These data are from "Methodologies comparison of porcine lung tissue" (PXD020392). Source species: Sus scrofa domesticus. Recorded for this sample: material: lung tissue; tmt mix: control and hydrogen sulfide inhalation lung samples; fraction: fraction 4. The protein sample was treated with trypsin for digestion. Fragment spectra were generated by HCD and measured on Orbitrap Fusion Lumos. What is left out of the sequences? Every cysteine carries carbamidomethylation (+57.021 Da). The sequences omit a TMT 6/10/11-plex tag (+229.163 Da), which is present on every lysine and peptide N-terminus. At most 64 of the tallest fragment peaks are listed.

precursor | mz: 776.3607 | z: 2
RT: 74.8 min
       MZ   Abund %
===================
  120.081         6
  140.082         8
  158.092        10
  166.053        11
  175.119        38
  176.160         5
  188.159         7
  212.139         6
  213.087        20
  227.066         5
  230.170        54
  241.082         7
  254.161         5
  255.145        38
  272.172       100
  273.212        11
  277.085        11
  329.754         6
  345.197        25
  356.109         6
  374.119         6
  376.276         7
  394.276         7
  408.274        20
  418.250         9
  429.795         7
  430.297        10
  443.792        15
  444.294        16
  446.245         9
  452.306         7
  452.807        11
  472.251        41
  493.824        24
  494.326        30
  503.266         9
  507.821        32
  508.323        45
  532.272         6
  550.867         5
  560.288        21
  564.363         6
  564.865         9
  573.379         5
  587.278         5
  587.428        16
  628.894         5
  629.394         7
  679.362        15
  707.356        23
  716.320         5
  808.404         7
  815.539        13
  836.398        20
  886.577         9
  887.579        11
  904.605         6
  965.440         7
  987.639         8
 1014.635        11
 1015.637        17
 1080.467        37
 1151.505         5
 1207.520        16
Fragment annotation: 175.119 [y1], 272.172 [y2], 472.251 [y4], 587.278 [y5], 716.320 [y6], 1207.520 [y11], 345.197 [b1], 446.245 [b2], 503.266 [b3], 560.288 [b4], 707.356 [b5], 836.398 [b6], 965.440 [b7], 1080.467 [b8], 1151.505 [b9], 158.092 [y1-NH3], 254.161 [y2-H2O], 255.145 [y2-NH3], 418.250 [a2], 679.362 [a5], 808.404 [a6], 356.109 [int EED-H2O], 374.119 [int EED], 120.081 [Imm-F], 230.170 [intact tag]
Candidate peptides:
1. DTGGFEEDAEPR: 99%
Calculated monoisotopic mass: 1550.7052 Da
Precursor mass error: +1.1 ppm
Share of listed intensity explained: 53%
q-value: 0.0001
Precursor neutral mass: 1550.707 Da
Order not fixed by the main ion series: none